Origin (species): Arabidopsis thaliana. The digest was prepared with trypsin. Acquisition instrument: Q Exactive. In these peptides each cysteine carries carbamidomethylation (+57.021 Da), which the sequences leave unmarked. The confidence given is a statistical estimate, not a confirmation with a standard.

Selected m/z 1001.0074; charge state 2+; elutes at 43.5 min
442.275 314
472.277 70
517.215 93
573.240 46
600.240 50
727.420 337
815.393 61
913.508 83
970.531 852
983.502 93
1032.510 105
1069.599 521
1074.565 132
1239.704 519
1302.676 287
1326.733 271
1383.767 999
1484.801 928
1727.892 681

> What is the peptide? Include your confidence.
* LCNETGSGLVGWWVGLPR [0.99]

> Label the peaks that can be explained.
442.28 y_4, 727.42 y_6, 913.51 y_7, 970.53 y_8, 1069.60 y_9, 1239.70 y_11, 1326.73 y_12, 1383.77 y_13, 1484.80 y_14, 1727.89 y_16, 517.22 b_4, 600.24 b_5-H2O

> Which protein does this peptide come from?
Protein EXECUTER 2, chloroplastic (EX2, Q94AT5), residues 163 to 180; it is shared, with other genes numbering 2.

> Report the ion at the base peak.
That's y_13 at m/z 1383.767, in other words the last 13 residues (GSGLVGWWVGLPR), charge 1+.

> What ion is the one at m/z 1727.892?
The signal at m/z 1727.892 is annotated y_16: the last 16 residues (NETGSGLVGWWVGLPR), charge 1+.

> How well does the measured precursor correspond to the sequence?
Referenced to the computed m/z of 1001.0042, the error is +3.2 ppm.